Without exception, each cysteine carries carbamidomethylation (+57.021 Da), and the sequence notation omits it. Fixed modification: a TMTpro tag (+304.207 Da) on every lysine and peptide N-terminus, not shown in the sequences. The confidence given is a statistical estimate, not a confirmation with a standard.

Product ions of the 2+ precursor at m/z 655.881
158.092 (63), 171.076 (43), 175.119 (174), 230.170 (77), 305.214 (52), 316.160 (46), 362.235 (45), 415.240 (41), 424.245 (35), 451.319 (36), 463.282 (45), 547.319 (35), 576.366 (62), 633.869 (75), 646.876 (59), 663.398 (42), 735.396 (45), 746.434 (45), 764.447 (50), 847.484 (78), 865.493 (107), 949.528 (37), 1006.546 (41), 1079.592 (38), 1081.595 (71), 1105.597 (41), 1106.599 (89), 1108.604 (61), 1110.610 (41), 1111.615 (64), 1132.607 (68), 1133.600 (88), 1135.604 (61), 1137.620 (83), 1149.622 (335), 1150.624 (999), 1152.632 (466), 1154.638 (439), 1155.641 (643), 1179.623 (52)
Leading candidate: GTLSTTITGR (0.99)
Modified residues: only the fixed ones; Theoretical neutral mass: 1309.7526 Da; Protein match: Apolipoprotein(a) (LPA, P08519); Residues: 1398-1407; Taxon: Homo sapiens
Ion assignments:
158.092 63 y1-NH3
171.076 43 unassigned
175.119 174 y1
230.170 77 unassigned
305.214 52 whole tag
316.160 46 y3-NH3
362.235 45 b1
415.240 41 unassigned
424.245 35 unassigned
451.319 36 unassigned
463.282 45 b2
547.319 35 y5
576.366 62 b3
633.869 75 unassigned
646.876 59 parent-H2O^2
663.398 42 b4
735.396 45 y7
746.434 45 b5-H2O
764.447 50 b5
847.484 78 b6-H2O
865.493 107 b6
949.528 37 y9
1006.546 41 unassigned
1079.592 38 unassigned
1081.595 71 unassigned
1105.597 41 unassigned
1106.599 89 unassigned
1108.604 61 unassigned
1110.610 41 unassigned
1111.615 64 unassigned
1132.607 68 unassigned
1133.600 88 unassigned
1135.604 61 unassigned
1137.620 83 unassigned
1149.622 335 unassigned
1150.624 999 unassigned
1152.632 466 unassigned
1154.638 439 unassigned
1155.641 643 unassigned
1179.623 52 unassigned

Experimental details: Species of origin: Homo sapiens. The sample was digested using trypsin. MS instrument: Orbitrap Exploris 480 | fragmentation: HCD.